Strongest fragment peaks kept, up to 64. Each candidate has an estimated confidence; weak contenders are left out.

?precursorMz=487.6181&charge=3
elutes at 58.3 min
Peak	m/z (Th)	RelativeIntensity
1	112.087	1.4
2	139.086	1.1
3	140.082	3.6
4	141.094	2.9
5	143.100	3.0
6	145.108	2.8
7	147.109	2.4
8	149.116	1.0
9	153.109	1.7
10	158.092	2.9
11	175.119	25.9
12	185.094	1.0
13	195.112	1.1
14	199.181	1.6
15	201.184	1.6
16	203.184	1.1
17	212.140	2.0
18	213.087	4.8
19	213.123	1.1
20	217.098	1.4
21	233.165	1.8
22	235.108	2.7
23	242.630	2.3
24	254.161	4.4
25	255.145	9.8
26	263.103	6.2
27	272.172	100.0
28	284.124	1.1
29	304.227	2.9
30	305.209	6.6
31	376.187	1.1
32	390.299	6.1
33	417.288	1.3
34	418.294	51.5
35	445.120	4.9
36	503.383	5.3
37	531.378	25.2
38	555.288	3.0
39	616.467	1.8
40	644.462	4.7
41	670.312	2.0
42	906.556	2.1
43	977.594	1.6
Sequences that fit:
1. (+304.21)-LLLFDAPDPR [secure]
Precursor error: -1.2 ppm | Bonds covered: 8 of 9 | Protein match: non-specific serine/threonine protein kinase (Cdc42bpg, D3Z837) | Residues: 984-993
Peak labels:
112.087: Imm-R-NH3
158.092: y1-NH3
175.119: y1
185.094: y3-H2O++
213.087: int PD
235.108: int FD-CO
242.630: y4++
254.161: y2-H2O
255.145: y2-NH3
263.103: int FD
272.172: y2
284.124: int DAP
305.209: whole tag
376.187: int LFD
390.299: a1
418.294: b1
503.383: a2
531.378: b2
555.288: y5
616.467: a3
644.462: b3
670.312: y6
906.556: b5
977.594: b6

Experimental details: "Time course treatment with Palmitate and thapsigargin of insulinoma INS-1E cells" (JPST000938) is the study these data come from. The sample analysed here came from Rattus rattus. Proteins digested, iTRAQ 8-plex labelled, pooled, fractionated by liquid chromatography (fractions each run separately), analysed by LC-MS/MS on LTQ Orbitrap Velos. Experimental condition: material: INS-1E insulinoma cells; strain: INS-1E. The digesting enzyme was trypsin. Data were collected with HCD fragmentation on LTQ Orbitrap Velos.